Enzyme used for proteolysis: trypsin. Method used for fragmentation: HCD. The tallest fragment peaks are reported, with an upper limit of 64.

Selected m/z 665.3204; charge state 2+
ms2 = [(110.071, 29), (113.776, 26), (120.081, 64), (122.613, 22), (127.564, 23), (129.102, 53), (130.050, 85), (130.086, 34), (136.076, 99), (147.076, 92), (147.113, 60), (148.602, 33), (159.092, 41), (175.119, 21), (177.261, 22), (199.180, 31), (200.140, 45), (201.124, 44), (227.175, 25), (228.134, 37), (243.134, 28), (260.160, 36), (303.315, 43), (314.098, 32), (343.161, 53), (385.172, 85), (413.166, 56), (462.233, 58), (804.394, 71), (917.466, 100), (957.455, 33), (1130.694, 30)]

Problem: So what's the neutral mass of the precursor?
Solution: Computed: 1328.626 Da. Method: (m/z − 1.00728) × 2.

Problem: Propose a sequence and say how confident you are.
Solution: [Gln->pyro-Glu]-QSDVLNDIWEK (prob. 99%)

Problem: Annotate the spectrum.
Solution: 917.466 [y7] | 385.172 [a4] | 804.394 [y6] | 147.113 [y1] | 462.233 [y3] | 413.166 [b4] | 129.102 [y1-H2O] | 343.161 [int. LND] | 159.092 [imm W] | 130.086 [y1-NH3] | 314.098 [b3]